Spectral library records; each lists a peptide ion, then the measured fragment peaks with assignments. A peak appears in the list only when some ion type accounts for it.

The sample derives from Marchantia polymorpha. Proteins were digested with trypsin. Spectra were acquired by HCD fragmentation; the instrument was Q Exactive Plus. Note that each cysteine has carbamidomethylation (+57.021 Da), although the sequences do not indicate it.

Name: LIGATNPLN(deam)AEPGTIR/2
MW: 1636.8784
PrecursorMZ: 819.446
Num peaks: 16
102.055 116 imm E
175.119 369 y1
199.181 343 a2
212.103 143 internal-GAT-H2O
227.175 230 b2
230.115 94 internal-GAT
242.149 108 internal-IGA
284.196 186 b3
325.186 103 internal-NPL
343.198 131 internal-IGAT
534.787 334 y10++
543.323 476 y5
672.362 196 y6
743.403 376 y7
858.430 684 y8
1068.567 999 y10
Probability correct: 0.99